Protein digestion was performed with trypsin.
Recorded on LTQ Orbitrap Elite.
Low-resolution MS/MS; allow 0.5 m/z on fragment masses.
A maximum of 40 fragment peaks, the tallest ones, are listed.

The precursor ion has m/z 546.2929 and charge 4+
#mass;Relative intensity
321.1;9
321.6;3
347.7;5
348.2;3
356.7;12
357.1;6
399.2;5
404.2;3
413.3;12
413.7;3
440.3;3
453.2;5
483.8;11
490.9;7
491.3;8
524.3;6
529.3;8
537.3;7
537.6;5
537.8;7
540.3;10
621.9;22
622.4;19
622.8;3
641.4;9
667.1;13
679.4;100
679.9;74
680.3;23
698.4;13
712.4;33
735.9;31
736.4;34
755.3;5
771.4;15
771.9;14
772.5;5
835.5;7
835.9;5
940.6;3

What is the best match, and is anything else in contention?
IATVQQAIDYISAHLPKQDA (0.99)

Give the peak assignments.
440.3  y8 2+
483.8  y9 2+
621.9  y11 2+
679.4  y12 2+
735.9  y13 2+
771.4  y14 2+
835.5  y15 2+
667.1  y18 3+
641.4  b6
321.1  b6 2+
712.4  b7
356.7  b7 2+
413.3  b8 2+
940.6  b9
698.4  b19 3+
540.3  y10 2+ or y5-H2O

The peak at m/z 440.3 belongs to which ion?
m/z 440.3 is identified as y8 2+, representing the last 8 residues (AHLPKQDA), charge 2+.